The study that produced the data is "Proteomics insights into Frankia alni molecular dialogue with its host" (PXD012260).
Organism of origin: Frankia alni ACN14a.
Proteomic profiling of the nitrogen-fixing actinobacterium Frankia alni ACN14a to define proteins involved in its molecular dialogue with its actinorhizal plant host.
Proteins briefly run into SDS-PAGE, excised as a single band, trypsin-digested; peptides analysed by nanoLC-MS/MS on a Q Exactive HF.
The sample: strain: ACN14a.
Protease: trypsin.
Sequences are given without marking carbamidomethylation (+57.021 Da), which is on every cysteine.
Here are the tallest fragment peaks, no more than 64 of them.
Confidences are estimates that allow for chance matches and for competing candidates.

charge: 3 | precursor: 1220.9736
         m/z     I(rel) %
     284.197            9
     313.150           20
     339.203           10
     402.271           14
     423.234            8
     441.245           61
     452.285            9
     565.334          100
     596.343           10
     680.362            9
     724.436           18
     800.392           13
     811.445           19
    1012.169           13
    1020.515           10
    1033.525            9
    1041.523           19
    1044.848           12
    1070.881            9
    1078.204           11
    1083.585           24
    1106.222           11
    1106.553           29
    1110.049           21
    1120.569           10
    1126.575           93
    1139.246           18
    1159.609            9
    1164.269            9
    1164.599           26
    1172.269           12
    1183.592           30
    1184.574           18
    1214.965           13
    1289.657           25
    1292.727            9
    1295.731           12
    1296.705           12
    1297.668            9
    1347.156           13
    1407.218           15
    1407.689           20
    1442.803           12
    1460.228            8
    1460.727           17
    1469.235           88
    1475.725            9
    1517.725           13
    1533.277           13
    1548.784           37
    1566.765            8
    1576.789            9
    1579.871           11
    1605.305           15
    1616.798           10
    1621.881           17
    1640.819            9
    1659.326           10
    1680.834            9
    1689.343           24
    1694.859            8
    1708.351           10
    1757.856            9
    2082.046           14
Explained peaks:
- 402.271: y4
- 565.334: y5
- 680.362: y6
- 1292.727: y11
- 1621.881: y14
- 811.445: y14++
- 2082.046: y20
- 1041.523: y20++
- 1110.049: y21++
- 1183.592: y22++
- 1289.657: y24++
- 1347.156: y25++
- 1469.235: y27++
- 1533.277: y28++
- 1576.789: y29++
- 1605.305: y30++
- 1640.819: y31++
- 1689.343: y32++
- 1126.575: y32+++
- 1164.269: y33+++
- 284.197: b3
- 452.285: b5
- 596.343: b7
- 724.436: b8
- 1083.585: b11
- 1295.731: b13
- 1442.803: b14
- 1579.871: b15
- 1020.515: b21++
- 1120.569: b23++
- 1548.784: b30++
- 1708.351: b33++
- 1460.228: y27-H2O++
- 1460.727: y27-NH3++
- 1680.834: y32-NH3++
- 1214.965: prec-H2O+++
- 313.150: internal-PAGS
- 339.203: internal-GLPA
- 441.245: internal-PAGSK
- 1164.599: y33+++ isotope
Possible peptides:
* LGLPAGSKPFDLVFHGGSGSDLSEIRETLDYGVVK - near certain
PTMs: none
Elemental formula: C165H258N42O52
Calculated mass: 3659.8835 Da
Mass error: +4.2 ppm
Intensity explained: 75%
Backbone bonds with an ion: 19 of 34
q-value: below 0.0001
Taxon: Frankia alni